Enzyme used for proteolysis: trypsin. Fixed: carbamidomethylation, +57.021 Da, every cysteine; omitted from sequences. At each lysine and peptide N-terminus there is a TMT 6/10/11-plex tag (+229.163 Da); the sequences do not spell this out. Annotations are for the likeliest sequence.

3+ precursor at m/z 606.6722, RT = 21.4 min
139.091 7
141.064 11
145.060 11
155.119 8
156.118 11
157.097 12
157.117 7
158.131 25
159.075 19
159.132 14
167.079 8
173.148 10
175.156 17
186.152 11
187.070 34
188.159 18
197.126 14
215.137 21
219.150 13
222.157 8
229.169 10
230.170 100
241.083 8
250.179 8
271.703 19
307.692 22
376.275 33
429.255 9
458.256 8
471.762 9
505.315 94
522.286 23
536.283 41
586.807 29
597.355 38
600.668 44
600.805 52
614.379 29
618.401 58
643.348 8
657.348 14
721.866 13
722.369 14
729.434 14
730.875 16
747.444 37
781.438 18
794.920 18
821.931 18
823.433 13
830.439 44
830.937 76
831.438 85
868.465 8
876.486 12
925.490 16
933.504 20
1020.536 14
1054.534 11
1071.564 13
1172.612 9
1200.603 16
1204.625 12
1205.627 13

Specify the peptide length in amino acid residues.
Its length is 12 residues.

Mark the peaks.
376.275 is y1 | 505.315 is y2 | 618.401 is y3 | 747.444 is y4 | 876.486 is y5 | 933.504 is y6 | 1020.536 is y7 | 1204.625 is y9 | 250.179 is b2++ | 614.379 is b3 | 307.692 is b3++ | 471.762 is b7++ | 1071.564 is b8 | 536.283 is b8++ | 1200.603 is b9 | 600.805 is b9++ | 657.348 is b10++ | 721.866 is b11++ | 729.434 is y4-H2O | 458.256 is y6-H2O++ | 597.355 is b3-NH3 | 781.438 is b5-NH3 | 868.465 is b6-NH3 | 925.490 is b7-NH3 | 1054.534 is b8-NH3 | 1172.612 is a9 | 600.668 is parent-H2O+++ | 145.060 is internal SG | 159.075 is internal GE-CO | 187.070 is internal GE | 230.170 is intact tag | 722.369 is b11++ M+1 | 1205.627 is y9 M+1

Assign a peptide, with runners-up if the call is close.
IRDPSSGEEIEK, probability 99%